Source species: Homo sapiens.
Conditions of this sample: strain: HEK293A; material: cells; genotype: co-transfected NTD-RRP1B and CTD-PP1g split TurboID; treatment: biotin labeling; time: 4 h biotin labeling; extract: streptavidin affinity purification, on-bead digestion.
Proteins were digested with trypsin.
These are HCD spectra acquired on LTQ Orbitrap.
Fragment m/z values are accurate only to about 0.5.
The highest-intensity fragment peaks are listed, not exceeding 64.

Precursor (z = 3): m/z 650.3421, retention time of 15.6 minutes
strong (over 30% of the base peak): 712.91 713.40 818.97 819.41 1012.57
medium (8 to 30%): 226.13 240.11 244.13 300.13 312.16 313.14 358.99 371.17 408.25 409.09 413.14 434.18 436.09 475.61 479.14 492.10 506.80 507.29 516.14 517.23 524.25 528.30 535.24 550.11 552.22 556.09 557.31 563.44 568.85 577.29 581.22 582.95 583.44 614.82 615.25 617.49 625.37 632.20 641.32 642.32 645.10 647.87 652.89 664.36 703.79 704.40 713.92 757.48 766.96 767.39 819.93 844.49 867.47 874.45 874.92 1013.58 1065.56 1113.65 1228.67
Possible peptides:
- SPQPDPVDTPASTKQRPK [confident, 99%]
PTMs: none
Calculated mass: 1948.0014 Da
Share of listed intensity explained: 34%
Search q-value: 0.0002
From protein: Proliferation marker protein Ki-67 (MKI67, P46013)
Protein positions: 2344-2361
Observed mass: 1948.004 Da
Ions assigned: 244.13 = y(2) | 528.30 = y(4) | 757.48 = y(6) | 844.49 = y(7) | 1012.57 = y(9) | 506.80 = y(9) 2+ | 1113.65 = y(10) | 557.31 = y(10) 2+ | 1228.67 = y(11) | 614.82 = y(11) 2+ | 664.36 = y(12) 2+ | 712.91 = y(13) 2+ | 818.97 = y(15) 2+ | 226.13 = y(2)-H2O | 1013.58 = y(9) 13C